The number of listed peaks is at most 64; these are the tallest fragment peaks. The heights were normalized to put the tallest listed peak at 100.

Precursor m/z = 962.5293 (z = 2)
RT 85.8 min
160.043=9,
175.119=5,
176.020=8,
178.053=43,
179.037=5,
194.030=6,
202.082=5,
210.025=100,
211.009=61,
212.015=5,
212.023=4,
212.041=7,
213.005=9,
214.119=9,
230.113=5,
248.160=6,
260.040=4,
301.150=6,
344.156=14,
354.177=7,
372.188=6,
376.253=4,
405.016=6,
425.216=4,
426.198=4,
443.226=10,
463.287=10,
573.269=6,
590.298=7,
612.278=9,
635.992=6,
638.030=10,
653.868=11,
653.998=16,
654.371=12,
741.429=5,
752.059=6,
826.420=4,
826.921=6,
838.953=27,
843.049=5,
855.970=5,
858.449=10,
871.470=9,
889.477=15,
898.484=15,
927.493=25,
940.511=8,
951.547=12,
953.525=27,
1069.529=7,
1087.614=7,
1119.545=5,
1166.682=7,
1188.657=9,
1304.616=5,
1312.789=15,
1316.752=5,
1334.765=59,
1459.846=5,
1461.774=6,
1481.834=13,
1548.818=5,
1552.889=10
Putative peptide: VNSAAFPAPIEKTISKTK plus a sodium ion in place of a proton (+21.982 Da), site not determined (very likely)
Precursor neutral mass: 1923.044 Da
Fragment annotation: b2 (214.119); int. SAA (230.113); y2 (248.160); b3 (301.150); int. NSAA (344.156); b4-H2O (354.177); b4 (372.188); y3 (376.253); b5-H2O (425.216); b5-NH3 (426.198); b5 (443.226); y4 (463.287); b6-NH3 (573.269); b6 (590.298); b16++ (838.953); y16++ (855.970); b17++ (889.477); parent-H2O++ (953.525); b11 (1119.545); y10 (1166.682); y12-H2O (1316.752); y12 (1334.765); b14 (1461.774); y13 (1481.834)

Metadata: The study covers Homo sapiens and Mus musculus. The peptides result from digestion with trypsin. Mass spectrometer used: Q Exactive.